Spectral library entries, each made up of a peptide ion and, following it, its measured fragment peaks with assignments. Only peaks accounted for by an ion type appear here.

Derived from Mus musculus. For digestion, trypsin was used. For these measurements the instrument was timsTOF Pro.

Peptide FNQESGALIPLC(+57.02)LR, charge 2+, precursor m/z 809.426
373.15: 2.89 b3-NH3
390.18: 3.32 b3
448.23: 3.08 y3
519.22: 7.47 b4
606.25: 2.62 b5
641.35: 2.31 y5-NH3
658.37: 100.00 y5
670.36: 1.68 y12-NH3++
716.30: 2.16 b7-H2O
717.29: 8.62 b7-NH3
734.30: 6.12 b7
754.43: 1.82 y6-NH3
771.45: 20.23 y6
800.90: 3.55 precursor-NH3++
819.40: 4.23 a8
829.38: 2.37 b8-H2O
830.36: 6.17 b8-NH3
847.39: 10.23 b8
884.54: 20.81 y7
932.48: 5.01 a9
943.45: 9.39 b9-NH3
955.57: 19.46 y8
960.47: 24.95 b9
1012.60: 25.29 y9
1099.63: 15.19 y10
1100.62: 18.36 y10 M+1
1228.66: 14.60 y11
Estimated confidence: 0.99

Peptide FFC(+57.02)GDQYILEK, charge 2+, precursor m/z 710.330
324.19: 4.02 y5-H2O++
502.32: 8.34 y4
665.38: 7.28 y5
890.48: 5.17 y7-H2O
908.47: 8.48 y7
948.47: 4.34 y8-NH3
965.50: 15.01 y8
1031.44: 5.15 b8
1125.52: 100.00 y9
1126.49: 6.23 b9-H2O
Estimated confidence: 0.99

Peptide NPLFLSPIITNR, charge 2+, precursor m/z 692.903
308.16: 10.66 b3-NH3
325.19: 24.28 b3
444.26: 7.91 a4
455.23: 10.40 b4-NH3
472.25: 15.47 b4
503.30: 9.28 y4
568.31: 8.59 b5-NH3
585.34: 18.31 b5
587.36: 15.17 y10++
616.37: 6.53 y5
627.37: 4.04 y11-NH3++
654.35: 8.29 b6-H2O
683.90: 5.41 precursor-H2O++
713.44: 42.07 y6
800.46: 100.00 y7
895.52: 3.82 y8-H2O
896.53: 6.62 y8-NH3
913.54: 55.47 y8
1060.62: 17.92 y9
1173.71: 28.66 y10
Estimated confidence: 0.99